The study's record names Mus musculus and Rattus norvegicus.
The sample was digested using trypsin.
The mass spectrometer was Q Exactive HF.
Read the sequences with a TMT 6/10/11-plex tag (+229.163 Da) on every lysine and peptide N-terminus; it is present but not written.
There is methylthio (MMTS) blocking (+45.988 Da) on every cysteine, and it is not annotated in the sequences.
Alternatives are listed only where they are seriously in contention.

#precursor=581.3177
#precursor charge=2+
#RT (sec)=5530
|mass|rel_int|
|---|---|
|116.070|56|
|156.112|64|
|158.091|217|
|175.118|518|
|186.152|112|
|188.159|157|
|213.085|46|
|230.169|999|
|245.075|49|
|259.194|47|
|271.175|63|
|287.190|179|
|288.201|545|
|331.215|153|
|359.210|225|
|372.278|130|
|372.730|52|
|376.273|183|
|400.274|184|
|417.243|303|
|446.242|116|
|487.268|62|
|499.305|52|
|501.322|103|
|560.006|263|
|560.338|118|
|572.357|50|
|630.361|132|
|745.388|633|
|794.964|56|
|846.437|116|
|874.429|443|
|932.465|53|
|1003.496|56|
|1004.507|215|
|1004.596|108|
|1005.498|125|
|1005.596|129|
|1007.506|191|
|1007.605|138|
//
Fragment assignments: y1-NH3 at 158.091 | y1 at 175.118 | cleaved tag at 230.169 | internal ED at 245.075 | a1 at 259.194 | y2-NH3 at 271.175 | b1 at 287.190 | y2 at 288.201 | a2 at 372.278 | b2 at 400.274 | y3 at 417.243 | b3 at 501.322 | b4 at 630.361 | b5 at 745.388 | a6 at 846.437 | b6 at 874.429
Best candidate: GLTEDEIR
ID confidence: 99%
PTMs: only the fixed ones; Calculated mass: 1160.6240 Da; Precursor mass error: -2.7 ppm; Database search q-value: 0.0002; Taxon: Rattus norvegicus; Order taken from the database: none